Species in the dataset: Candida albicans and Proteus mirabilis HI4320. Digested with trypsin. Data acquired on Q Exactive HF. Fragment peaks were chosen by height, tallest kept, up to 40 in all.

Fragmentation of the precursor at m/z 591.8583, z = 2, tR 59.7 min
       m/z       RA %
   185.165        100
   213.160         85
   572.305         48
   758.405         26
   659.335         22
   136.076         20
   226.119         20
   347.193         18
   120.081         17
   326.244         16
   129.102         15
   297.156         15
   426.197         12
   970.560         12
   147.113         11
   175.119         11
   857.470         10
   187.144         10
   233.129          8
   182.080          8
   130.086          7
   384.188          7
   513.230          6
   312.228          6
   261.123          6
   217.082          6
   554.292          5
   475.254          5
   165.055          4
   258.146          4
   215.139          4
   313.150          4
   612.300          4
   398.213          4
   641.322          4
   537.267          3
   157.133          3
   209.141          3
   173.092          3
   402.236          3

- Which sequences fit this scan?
  IVLVVSPQAEK (prob. 99%)

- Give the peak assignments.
  y1-H2O+ 129.102, y1-NH3+ 130.086, y1+ 147.113, a2+ 185.165, b2+ 213.160, int(PQ) 226.119, y2-H2O+ 258.146, int(PQA) 297.156, int(VLV) 312.228, int(SPQ) 313.150, b3+ 326.244, y3+ 347.193, int(SPQA) 384.188, int(PQAE) 426.197, y4+ 475.254, y5-H2O+ 554.292, y5+ 572.305, y6-H2O+ 641.322, y6+ 659.335, y7+ 758.405, y8+ 857.470, y9+ 970.560

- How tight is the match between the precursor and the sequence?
  Calculation gives m/z 591.8583, hence an error of +0.1 ppm.

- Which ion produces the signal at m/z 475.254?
  The m/z 475.254 peak is y4+, meaning the last 4 residues (QAEK), charge 1+.